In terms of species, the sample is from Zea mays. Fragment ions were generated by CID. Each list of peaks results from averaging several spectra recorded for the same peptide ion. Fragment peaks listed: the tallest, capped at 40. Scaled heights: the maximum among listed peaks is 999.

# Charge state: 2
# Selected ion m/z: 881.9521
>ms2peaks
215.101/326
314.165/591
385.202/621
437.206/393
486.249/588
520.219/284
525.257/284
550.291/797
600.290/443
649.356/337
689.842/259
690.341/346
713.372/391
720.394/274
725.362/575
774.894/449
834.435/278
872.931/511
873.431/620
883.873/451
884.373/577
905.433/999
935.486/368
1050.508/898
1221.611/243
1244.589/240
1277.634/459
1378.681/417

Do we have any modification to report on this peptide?
No, there is none to report.

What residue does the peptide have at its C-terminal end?
It is arginine (R).

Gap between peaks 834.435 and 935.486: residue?
The gap equals 101.051 and corresponds to threonine (T), which has a residue mass of 101.048.

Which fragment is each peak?
y3+ +FDR 437.206
y4+ +I 550.291
y5+ +V 649.356
y6+ +A 720.394
y7+ +N 834.435
y8+ +T 935.486
y9+ +D 1050.508
y12+ +GGI 1277.634
y13+ +T 1378.681
y13++ 689.842
y14++ +A 725.362
y15++ +V 774.894
b2+ +DV 215.101
b3+ +V 314.165
b4+ +A 385.202
b5+ +T 486.249
b7+ +GG 600.290
b8+ +I 713.372
b6-H2O+ 525.257
precursor-H2O++ 872.931
precursor-NH3++ 873.431
y13++ isotope 690.341

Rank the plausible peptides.
DVVATGGIDTNAVIFDR - 0.99

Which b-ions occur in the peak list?
b2, b3, b4, b5, b7 and b8.

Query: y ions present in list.
y3, y4, y5, y6, y7, y8, y9, y12, y13, y14 and y15.

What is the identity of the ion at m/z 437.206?
The signal at m/z 437.206 corresponds to y3+, namely the last 3 residues (FDR), charge 1+.